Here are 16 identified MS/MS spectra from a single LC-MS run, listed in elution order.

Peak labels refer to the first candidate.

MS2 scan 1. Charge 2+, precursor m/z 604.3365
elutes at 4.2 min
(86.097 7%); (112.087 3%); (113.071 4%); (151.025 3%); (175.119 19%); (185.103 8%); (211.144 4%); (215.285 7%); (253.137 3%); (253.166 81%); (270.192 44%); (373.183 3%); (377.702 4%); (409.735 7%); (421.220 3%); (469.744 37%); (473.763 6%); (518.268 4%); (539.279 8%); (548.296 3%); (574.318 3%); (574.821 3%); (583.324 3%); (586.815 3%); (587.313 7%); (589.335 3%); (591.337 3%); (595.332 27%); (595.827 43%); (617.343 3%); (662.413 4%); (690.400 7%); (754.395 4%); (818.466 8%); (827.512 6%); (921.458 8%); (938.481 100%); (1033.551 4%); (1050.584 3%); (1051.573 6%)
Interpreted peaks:
| m/z | ion |
|---|---|
| 175.119 | y1 |
| 518.268 | y4 |
| 617.343 | y5 |
| 754.395 | y6 |
| 377.702 | y6(2+) |
| 421.220 | y7(2+) |
| 938.481 | y8 |
| 469.744 | y8(2+) |
| 270.192 | b2 |
| 591.337 | b5 |
| 690.400 | b6 |
| 818.466 | b7 |
| 409.735 | b7(2+) |
| 473.763 | b8(2+) |
| 1033.551 | b9 |
| 373.183 | y3-17 |
| 921.458 | y8-17 |
| 539.279 | y9-17(2+) |
| 253.166 | b2-17 |
| 662.413 | a6 |
| 595.332 | precursor-18(2+) |
| 595.827 | precursor-17(2+) |
| 86.097 | Imm-L/I |
| 112.087 | Imm-R-17 |
Peptide call: IRPSHVQQSR - very strong
Mass error: +0.2 ppm | Cleavages seen: 8 of 9 | Protein match: Cell division protein FtsZ (ftsZ, Q0RNN7)

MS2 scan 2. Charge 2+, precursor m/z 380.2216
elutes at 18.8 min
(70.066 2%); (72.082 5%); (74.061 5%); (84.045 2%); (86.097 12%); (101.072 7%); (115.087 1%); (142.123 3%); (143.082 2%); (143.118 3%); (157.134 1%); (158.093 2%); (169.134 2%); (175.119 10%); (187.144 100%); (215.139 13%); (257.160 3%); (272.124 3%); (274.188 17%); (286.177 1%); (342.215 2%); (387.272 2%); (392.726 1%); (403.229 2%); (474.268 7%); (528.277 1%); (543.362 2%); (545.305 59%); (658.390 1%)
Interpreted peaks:
| m/z | ion |
|---|---|
| 175.119 | y1 |
| 274.188 | y2 |
| 403.229 | y3 |
| 474.268 | y4 |
| 545.305 | y5 |
| 658.390 | y6 |
| 215.139 | b2 |
| 286.177 | b3 |
| 158.093 | y1-17 |
| 257.160 | y2-17 |
| 528.277 | y5-17 |
| 74.061 | a1 |
| 187.144 | a2 |
| 115.087 | internal AA-28 |
| 143.082 | internal AA |
| 272.124 | internal AAE |
| 72.082 | Imm-V |
| 84.045 | Imm-E-18 |
| 86.097 | Imm-L/I |
Peptide call: TIAAEVR - very strong
Mass error: -0.0 ppm | Cleavages seen: 6 of 6 | Protein match: Oligoribonuclease (orn, Q0RPW6)

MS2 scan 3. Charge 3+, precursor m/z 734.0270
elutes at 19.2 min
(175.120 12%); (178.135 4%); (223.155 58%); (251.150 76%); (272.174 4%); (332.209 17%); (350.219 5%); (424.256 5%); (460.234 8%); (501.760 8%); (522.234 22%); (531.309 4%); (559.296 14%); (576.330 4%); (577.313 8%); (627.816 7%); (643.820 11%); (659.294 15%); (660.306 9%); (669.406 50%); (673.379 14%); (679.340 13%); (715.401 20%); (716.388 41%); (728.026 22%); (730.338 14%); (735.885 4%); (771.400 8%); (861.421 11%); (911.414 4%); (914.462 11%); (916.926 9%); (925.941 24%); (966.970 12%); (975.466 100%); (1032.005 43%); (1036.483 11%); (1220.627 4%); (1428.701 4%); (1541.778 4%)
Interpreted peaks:
| m/z | ion |
|---|---|
| 522.234 | y5 |
| 659.294 | y6 |
| 730.338 | y7 |
| 914.462 | y9 |
| 861.421 | y17(2+) |
| 925.941 | y18(2+) |
| 975.466 | y19(2+) |
| 1032.005 | y20(2+) |
| 251.150 | b2 |
| 350.219 | b3 |
| 643.820 | b12(2+) |
| 679.340 | b13(2+) |
| 735.885 | b14(2+) |
| 1541.778 | b15 |
| 771.400 | b15(2+) |
| 916.926 | y18-18(2+) |
| 966.970 | y19-17(2+) |
| 332.209 | b3-18 |
| 223.155 | a2 |
| 728.026 | precursor-18(3+) |
Peptide call: HLVEAAREHGADAIAHGC[Carbamidomethyl]TGK - strong
Mass error: -0.5 ppm | Cleavages seen: 9 of 20 | Protein match: Argininosuccinate synthase (argG, Q0RFB2)

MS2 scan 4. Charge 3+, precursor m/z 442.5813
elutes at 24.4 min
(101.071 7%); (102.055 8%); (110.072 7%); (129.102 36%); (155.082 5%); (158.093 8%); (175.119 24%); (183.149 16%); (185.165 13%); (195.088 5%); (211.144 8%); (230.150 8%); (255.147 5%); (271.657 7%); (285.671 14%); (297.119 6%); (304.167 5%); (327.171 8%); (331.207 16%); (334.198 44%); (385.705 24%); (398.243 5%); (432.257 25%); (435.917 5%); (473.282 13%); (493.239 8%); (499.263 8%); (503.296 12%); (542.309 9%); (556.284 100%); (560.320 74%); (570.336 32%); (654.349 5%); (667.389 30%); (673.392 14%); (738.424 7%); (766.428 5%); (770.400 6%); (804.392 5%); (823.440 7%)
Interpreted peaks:
| m/z | ion |
|---|---|
| 175.119 | y1 |
| 331.207 | y3 |
| 432.257 | y4 |
| 503.296 | y5 |
| 560.320 | y6 |
| 673.392 | y7 |
| 499.263 | b4 |
| 556.284 | b5 |
| 327.171 | b6(2+) |
| 766.428 | b7 |
| 823.440 | b8 |
| 158.093 | y1-17 |
| 542.309 | y6-18 |
| 271.657 | y6-18(2+) |
| 738.424 | a7 |
| 155.082 | internal GP |
| 183.149 | internal PL-28 |
| 211.144 | internal PL |
| 102.055 | Imm-E |
Peptide call: NRVEGPLGATGVR - very strong
Mass error: +0.7 ppm | Cleavages seen: 8 of 12 | Protein match: SsuA/THI5-like domain-containing protein (FRAAL0148, Q0RUB6)

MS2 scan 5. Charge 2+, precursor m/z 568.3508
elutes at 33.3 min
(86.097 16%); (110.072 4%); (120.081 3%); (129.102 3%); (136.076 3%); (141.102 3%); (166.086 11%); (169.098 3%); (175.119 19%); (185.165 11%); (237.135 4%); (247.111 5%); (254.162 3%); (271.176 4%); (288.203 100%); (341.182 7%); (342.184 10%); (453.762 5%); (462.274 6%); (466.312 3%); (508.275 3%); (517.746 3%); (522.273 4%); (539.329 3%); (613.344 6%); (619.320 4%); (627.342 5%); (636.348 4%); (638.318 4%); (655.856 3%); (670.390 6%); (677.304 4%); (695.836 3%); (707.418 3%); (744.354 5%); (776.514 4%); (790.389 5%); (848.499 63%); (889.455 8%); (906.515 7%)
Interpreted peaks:
| m/z | ion |
|---|---|
| 175.119 | y1 |
| 288.203 | y2 |
| 670.390 | y6 |
| 462.274 | y8(2+) |
| 466.312 | b4 |
| 848.499 | b8 |
| 271.176 | y2-17 |
| 906.515 | y8-17 |
| 453.762 | y8-17(2+) |
| 185.165 | a2 |
| 254.162 | internal PR |
| 636.348 | internal PRPGLD |
| 86.097 | Imm-L/I |
Peptide call: LVPRPGLDLR - strong
Mass error: -0.2 ppm | Cleavages seen: 4 of 9 | Protein match: Uncharacterized protein (FRAAL5860, Q0RDH7)

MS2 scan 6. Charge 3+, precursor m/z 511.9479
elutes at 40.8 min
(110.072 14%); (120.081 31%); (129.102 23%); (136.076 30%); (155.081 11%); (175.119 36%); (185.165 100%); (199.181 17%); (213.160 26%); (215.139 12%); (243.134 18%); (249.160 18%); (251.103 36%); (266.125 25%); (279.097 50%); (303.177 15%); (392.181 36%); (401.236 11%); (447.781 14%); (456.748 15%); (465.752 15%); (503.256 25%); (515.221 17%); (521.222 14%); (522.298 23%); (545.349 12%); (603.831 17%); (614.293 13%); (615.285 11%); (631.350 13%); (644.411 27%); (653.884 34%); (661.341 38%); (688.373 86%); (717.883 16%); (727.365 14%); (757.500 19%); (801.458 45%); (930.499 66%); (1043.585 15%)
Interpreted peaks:
| m/z | ion |
|---|---|
| 175.119 | y1 |
| 303.177 | y3 |
| 503.256 | y5 |
| 631.350 | y6 |
| 688.373 | y7 |
| 801.458 | y8 |
| 401.236 | y8(2+) |
| 930.499 | y9 |
| 465.752 | y9(2+) |
| 1043.585 | y10 |
| 522.298 | y10(2+) |
| 603.831 | y11(2+) |
| 661.341 | y12(2+) |
| 717.883 | y13(2+) |
| 213.160 | b2 |
| 456.748 | y9-18(2+) |
| 185.165 | a2 |
| 215.139 | internal IE-28 |
| 243.134 | internal IE |
| 251.103 | internal DY-28 |
| 279.097 | internal DY |
| 392.181 | internal LDY |
| 521.222 | internal DYIE |
| 136.076 | Imm-Y |
Peptide call: VLDYIEIGKAEGAR - very strong
Mass error: +1.3 ppm | Cleavages seen: 11 of 13 | Protein match: Aldehyde dehydrogenase (FRAAL0315, Q0RTV7)

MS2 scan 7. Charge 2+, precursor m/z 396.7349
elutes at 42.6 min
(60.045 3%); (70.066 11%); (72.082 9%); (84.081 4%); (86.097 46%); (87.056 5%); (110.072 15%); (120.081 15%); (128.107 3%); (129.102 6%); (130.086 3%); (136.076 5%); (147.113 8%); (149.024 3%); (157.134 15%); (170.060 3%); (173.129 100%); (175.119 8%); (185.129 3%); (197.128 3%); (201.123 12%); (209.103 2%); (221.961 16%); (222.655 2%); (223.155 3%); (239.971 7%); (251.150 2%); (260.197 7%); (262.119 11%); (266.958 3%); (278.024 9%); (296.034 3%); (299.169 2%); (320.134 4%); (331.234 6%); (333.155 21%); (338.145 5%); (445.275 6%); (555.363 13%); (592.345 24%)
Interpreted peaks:
| m/z | ion |
|---|---|
| 147.113 | y1 |
| 260.197 | y2 |
| 331.234 | y3 |
| 445.275 | y4 |
| 592.345 | y5 |
| 201.123 | b2 |
| 129.102 | y1-18 |
| 130.086 | y1-17 |
| 60.045 | a1 |
| 173.129 | a2 |
| 157.134 | internal AL-28 |
| 185.129 | internal AL |
| 262.119 | internal FN |
| 299.169 | internal NAL |
| 333.155 | internal FNA |
| 84.081 | Imm-K-17 |
| 86.097 | Imm-L/I |
| 87.056 | Imm-N |
| 120.081 | Imm-F |
Peptide call: SLFNALK - very strong
Mass error: +1.4 ppm | Cleavages seen: 5 of 6 | Protein match: Gfo/Idh/MocA-like oxidoreductase N-terminal domain-containing protein (FRAAL6108, Q0RCU2)

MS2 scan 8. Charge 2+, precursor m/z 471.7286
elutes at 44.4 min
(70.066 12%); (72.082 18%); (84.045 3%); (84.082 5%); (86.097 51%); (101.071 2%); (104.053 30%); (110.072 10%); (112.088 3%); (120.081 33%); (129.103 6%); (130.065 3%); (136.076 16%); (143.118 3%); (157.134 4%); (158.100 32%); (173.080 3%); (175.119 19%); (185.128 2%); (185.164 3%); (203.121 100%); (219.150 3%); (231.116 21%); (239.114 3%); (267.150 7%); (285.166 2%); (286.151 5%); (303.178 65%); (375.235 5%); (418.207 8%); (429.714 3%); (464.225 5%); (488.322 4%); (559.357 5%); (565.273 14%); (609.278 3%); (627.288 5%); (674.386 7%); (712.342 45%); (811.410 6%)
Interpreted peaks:
| m/z | ion |
|---|---|
| 175.119 | y1 |
| 303.178 | y2 |
| 418.207 | y3 |
| 565.273 | y4 |
| 712.342 | y5 |
| 811.410 | y6 |
| 231.116 | b2 |
| 285.166 | y2-18 |
| 286.151 | y2-17 |
| 203.121 | a2 |
| 72.082 | Imm-V |
| 84.045 | Imm-Q-17 |
| 101.071 | Imm-Q |
| 104.053 | Imm-M |
| 112.088 | Imm-R-17 |
| 120.081 | Imm-F |
Peptide call: MVFFDQR - very strong
Mass error: -0.3 ppm | Cleavages seen: 6 of 6 | Protein match: AB hydrolase-1 domain-containing protein (FRAAL1126, Q0RRM7)

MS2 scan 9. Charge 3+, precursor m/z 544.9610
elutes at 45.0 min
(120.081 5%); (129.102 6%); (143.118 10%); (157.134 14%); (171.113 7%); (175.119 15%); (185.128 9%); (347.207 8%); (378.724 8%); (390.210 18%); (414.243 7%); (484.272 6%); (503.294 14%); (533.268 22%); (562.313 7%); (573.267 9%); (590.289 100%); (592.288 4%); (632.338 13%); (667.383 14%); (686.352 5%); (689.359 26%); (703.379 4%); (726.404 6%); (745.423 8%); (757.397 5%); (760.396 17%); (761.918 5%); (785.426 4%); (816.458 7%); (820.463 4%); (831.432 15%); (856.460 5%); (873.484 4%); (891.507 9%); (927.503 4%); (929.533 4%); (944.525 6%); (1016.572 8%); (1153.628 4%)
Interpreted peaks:
| m/z | ion |
|---|---|
| 175.119 | y1 |
| 347.207 | y3 |
| 533.268 | y5 |
| 689.359 | y7 |
| 760.396 | y8 |
| 831.432 | y9 |
| 590.289 | b5 |
| 703.379 | b6 |
| 873.484 | b8 |
| 944.525 | b9 |
| 573.267 | b5-17 |
| 686.352 | b6-17 |
| 785.426 | b7-17 |
| 856.460 | b8-17 |
| 927.503 | b9-17 |
| 143.118 | internal VA-28 |
| 171.113 | internal VA |
| 120.081 | Imm-F |
Peptide call: QAFKDIVAAVGGETAR - very strong
Mass error: -1.2 ppm | Cleavages seen: 8 of 15 | Protein match: Carbamoyl phosphate synthase large chain (carB, Q0RF81)

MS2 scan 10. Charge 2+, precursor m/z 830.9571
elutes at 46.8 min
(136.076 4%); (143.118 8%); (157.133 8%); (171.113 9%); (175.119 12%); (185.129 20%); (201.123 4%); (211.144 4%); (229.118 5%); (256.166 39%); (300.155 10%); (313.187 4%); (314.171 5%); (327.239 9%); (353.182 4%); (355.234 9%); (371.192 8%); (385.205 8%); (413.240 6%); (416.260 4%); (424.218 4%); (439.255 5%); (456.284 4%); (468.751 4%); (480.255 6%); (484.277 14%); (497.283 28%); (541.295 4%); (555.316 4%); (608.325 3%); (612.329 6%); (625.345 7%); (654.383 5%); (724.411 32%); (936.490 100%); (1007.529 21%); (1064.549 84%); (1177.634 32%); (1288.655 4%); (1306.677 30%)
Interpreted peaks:
| m/z | ion |
|---|---|
| 175.119 | y1 |
| 497.283 | y5 |
| 625.345 | y6 |
| 724.411 | y7 |
| 936.490 | y9 |
| 468.751 | y9(2+) |
| 1007.529 | y10 |
| 1064.549 | y11 |
| 1177.634 | y12 |
| 1306.677 | y13 |
| 185.129 | b2 |
| 256.166 | b3 |
| 355.234 | b4 |
| 484.277 | b5 |
| 654.383 | b7 |
| 480.255 | y5-17 |
| 1288.655 | y13-18 |
| 157.133 | a2 |
| 327.239 | a4 |
| 456.284 | a5 |
| 143.118 | internal AV-28 |
| 171.113 | internal AV |
| 201.123 | internal VE-28 |
| 229.118 | internal VE |
| 300.155 | internal AVE |
| 371.192 | internal ELGA |
| 413.240 | internal LAVE |
Peptide call: ALAVELGAPDVQPGPAR - very strong
Mass error: +3.1 ppm | Cleavages seen: 11 of 16 | Protein match: CHAD domain-containing protein (FRAAL2447, Q0RN00)

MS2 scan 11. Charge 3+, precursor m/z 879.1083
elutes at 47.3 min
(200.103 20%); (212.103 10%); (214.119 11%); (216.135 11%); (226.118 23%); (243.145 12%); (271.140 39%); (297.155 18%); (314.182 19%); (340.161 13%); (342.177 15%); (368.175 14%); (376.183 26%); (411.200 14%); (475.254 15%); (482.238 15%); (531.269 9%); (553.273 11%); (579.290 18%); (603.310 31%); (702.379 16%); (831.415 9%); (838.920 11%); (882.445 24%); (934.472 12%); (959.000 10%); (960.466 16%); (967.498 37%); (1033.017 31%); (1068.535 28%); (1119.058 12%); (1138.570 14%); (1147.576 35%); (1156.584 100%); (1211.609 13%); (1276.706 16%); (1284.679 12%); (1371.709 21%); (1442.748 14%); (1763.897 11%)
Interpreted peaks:
| m/z | ion |
|---|---|
| 376.183 | y3 |
| 475.254 | y4 |
| 603.310 | y6 |
| 702.379 | y7 |
| 831.415 | y8 |
| 960.466 | y9 |
| 1156.584 | y11 |
| 1284.679 | y12 |
| 1371.709 | y13 |
| 1442.748 | y14 |
| 838.920 | y16(2+) |
| 882.445 | y17(2+) |
| 967.498 | y19(2+) |
| 1033.017 | y20(2+) |
| 1068.535 | y21(2+) |
| 1119.058 | y22(2+) |
| 1147.576 | y23(2+) |
| 1211.609 | y25(2+) |
| 214.119 | b3 |
| 271.140 | b4 |
| 342.177 | b5 |
| 1138.570 | y11-18 |
| 482.238 | b7-18 |
| 553.273 | b8-18 |
| 243.145 | a4 |
| 314.182 | a5 |
| 200.103 | internal AAG |
| 216.135 | internal SK |
Peptide call: AAAGAGTAMGLSSFASKPVEEVGAVNDK - very strong
Mass error: +2.7 ppm | Cleavages seen: 19 of 27 | Protein match: FMN-dependent alpha-hydroxy acid dehydrogenase (FRAAL3579, Q0RJT8)

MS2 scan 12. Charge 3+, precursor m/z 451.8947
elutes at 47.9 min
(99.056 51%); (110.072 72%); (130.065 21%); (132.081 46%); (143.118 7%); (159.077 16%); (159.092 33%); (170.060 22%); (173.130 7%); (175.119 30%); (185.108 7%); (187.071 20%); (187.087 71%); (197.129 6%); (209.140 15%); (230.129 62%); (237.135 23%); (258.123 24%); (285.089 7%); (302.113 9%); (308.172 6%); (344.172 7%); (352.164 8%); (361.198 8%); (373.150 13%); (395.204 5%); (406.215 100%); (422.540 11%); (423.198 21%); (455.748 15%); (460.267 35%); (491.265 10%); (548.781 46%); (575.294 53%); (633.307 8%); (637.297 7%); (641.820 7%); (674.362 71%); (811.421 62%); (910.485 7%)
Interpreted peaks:
| m/z | ion |
|---|---|
| 175.119 | y1 |
| 361.198 | y2 |
| 460.267 | y3 |
| 575.294 | y4 |
| 674.362 | y5 |
| 811.421 | y6 |
| 406.215 | y6(2+) |
| 910.485 | y7 |
| 455.748 | y7(2+) |
| 491.265 | y8(2+) |
| 548.781 | y9(2+) |
| 641.820 | y10(2+) |
| 258.123 | b2 |
| 373.150 | b3 |
| 344.172 | y2-17 |
| 633.307 | y10-17(2+) |
| 230.129 | a2 |
| 159.077 | internal DA-28 |
| 187.071 | internal DA |
| 209.140 | internal VH-28 |
| 237.135 | internal VH |
| 302.113 | internal WD |
| 308.172 | internal AVH |
| 352.164 | internal HVD |
| 423.198 | internal DAVH |
| 110.072 | Imm-H |
| 159.092 | Imm-W |
Peptide call: AWDAVHVDVWR - very strong
Mass error: -0.2 ppm | Cleavages seen: 10 of 10 | Protein match: Mycothiol-dependent maleylpyruvate isomerase metal-binding domain-containing protein (FRAAL6831, Q0RAT6)

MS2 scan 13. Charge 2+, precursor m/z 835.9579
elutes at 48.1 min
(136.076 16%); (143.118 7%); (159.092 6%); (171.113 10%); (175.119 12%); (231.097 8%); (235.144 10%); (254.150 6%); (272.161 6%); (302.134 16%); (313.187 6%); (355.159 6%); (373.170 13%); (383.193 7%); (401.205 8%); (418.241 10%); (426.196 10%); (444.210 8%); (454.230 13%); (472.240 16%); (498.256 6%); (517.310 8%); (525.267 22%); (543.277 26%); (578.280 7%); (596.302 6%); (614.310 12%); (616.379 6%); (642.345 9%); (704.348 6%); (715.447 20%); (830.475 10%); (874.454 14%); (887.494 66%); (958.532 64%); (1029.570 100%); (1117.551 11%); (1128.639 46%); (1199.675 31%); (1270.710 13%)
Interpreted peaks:
| m/z | ion |
|---|---|
| 175.119 | y1 |
| 418.241 | y4 |
| 517.310 | y5 |
| 616.379 | y6 |
| 715.447 | y7 |
| 830.475 | y8 |
| 887.494 | y9 |
| 958.532 | y10 |
| 1029.570 | y11 |
| 1128.639 | y12 |
| 1199.675 | y13 |
| 1270.710 | y14 |
| 171.113 | b2 |
| 272.161 | b3 |
| 401.205 | b4 |
| 472.240 | b5 |
| 543.277 | b6 |
| 642.345 | b7 |
| 254.150 | b3-18 |
| 383.193 | b4-18 |
| 454.230 | b5-18 |
| 525.267 | b6-18 |
| 143.118 | a2 |
| 231.097 | internal TE |
| 302.134 | internal TEA |
| 313.187 | internal AAVA |
| 373.170 | internal TEAA |
Peptide call: AVTEAAVAAGDVVVATAR - very strong
Mass error: +0.8 ppm | Cleavages seen: 14 of 17 | Protein match: Short-chain oxidoreductase (FRAAL4427, Q0RHF9)

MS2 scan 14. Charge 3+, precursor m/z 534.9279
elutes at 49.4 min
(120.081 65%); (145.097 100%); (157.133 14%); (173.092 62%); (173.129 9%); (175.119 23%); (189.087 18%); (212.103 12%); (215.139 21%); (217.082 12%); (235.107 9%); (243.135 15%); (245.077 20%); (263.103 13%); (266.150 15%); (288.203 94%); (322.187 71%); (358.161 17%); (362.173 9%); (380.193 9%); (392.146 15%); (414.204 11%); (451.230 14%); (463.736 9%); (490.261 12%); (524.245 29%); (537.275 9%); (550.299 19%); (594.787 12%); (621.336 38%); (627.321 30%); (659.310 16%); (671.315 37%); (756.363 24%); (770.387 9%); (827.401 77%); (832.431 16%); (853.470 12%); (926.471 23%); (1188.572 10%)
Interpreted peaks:
| m/z | ion |
|---|---|
| 175.119 | y1 |
| 288.203 | y2 |
| 490.261 | y4 |
| 627.321 | y5 |
| 756.363 | y6 |
| 827.401 | y7 |
| 414.204 | y7(2+) |
| 926.471 | y8 |
| 463.736 | y8(2+) |
| 537.275 | y9(2+) |
| 1188.572 | y10 |
| 594.787 | y10(2+) |
| 659.310 | y11(2+) |
| 173.092 | b2 |
| 145.097 | a2 |
| 217.082 | internal ED-28 |
| 235.107 | internal DF-28 |
| 245.077 | internal ED |
| 263.103 | internal DF |
| 358.161 | internal IED |
| 362.173 | internal DFV |
| 392.146 | internal EDF |
| 120.081 | Imm-F |
Peptide call: TAIEDFVAEHSDLR - very strong
Mass error: -4.2 ppm | Cleavages seen: 11 of 13 | Protein match: Uncharacterized protein (FRAAL1241, Q0RRB8)
Probably mixed in: ELHAVAPNVFSDFR [z=3] - b2 243.135, y2 322.187, b3 380.193, b4 451.230, y4 524.245, b5 550.299, b6 621.336, y5 671.315, y6 770.387, b8 832.431

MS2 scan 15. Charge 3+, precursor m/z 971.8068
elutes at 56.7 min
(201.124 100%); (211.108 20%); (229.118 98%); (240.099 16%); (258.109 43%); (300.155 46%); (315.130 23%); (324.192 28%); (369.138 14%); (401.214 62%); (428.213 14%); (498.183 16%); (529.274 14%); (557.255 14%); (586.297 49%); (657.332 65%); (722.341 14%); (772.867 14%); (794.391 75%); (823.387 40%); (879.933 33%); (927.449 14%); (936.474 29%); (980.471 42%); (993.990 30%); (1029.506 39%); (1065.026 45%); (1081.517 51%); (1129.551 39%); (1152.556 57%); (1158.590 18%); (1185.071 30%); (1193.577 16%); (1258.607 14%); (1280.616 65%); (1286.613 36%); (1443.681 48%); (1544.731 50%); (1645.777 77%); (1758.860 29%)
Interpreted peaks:
| m/z | ion |
|---|---|
| 401.214 | y3 |
| 529.274 | y4 |
| 586.297 | y5 |
| 657.332 | y6 |
| 794.391 | y7 |
| 980.471 | y8 |
| 1081.517 | y9 |
| 1152.556 | y10 |
| 1280.616 | y11 |
| 1443.681 | y12 |
| 722.341 | y12(2+) |
| 1544.731 | y13 |
| 772.867 | y13(2+) |
| 1645.777 | y14 |
| 823.387 | y14(2+) |
| 1758.860 | y15 |
| 879.933 | y15(2+) |
| 936.474 | y16(2+) |
| 993.990 | y17(2+) |
| 1029.506 | y18(2+) |
| 1065.026 | y19(2+) |
| 1129.551 | y20(2+) |
| 1193.577 | y21(2+) |
| 1286.613 | y23(2+) |
| 229.118 | b2 |
| 927.449 | b9 |
| 1185.071 | y21-17(2+) |
| 211.108 | b2-18 |
| 324.192 | b3-18 |
| 201.124 | a2 |
| 240.099 | internal EQ-18 |
| 258.109 | internal EQ |
| 300.155 | internal LGE |
| 315.130 | internal GEQ |
| 428.213 | internal LGEQ |
Peptide call: EVLGEQEAADLLTTYQATWHAGQPER - very strong
Mass error: +1.5 ppm | Cleavages seen: 21 of 25 | Protein match: EF-hand domain-containing protein (FRAAL2455, Q0RMZ2)

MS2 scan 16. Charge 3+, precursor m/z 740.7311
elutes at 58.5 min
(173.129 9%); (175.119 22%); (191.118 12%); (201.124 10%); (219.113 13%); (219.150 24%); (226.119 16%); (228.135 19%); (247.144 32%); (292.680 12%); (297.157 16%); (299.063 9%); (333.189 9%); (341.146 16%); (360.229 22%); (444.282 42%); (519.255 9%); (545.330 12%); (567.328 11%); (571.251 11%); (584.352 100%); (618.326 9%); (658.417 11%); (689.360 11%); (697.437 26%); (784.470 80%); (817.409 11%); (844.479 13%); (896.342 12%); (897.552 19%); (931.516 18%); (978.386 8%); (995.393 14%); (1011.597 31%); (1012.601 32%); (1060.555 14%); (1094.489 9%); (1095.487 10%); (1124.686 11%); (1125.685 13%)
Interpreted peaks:
| m/z | ion |
|---|---|
| 444.282 | y4 |
| 545.330 | y5 |
| 658.417 | y6 |
| 844.479 | y8 |
| 931.516 | y9 |
| 1060.555 | y10 |
| 247.144 | b2 |
| 360.229 | b3 |
| 817.409 | y15-17(2+) |
| 219.150 | a2 |
| 341.146 | internal PQD |
Peptide call: FVILPQDFTVESGELTPSLK - strong
Mass error: -0.5 ppm | Cleavages seen: 8 of 19 | Protein match: Acyl-CoA synthetase (FRAAL5098, Q0RFK5)

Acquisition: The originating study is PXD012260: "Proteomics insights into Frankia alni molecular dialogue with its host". Species: Frankia alni ACN14a. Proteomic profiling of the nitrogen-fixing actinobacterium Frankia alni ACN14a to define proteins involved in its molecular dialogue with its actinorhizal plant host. Conditions of this sample: strain: ACN14a. Cleavage enzyme: trypsin. Mass spectrometer: Q Exactive.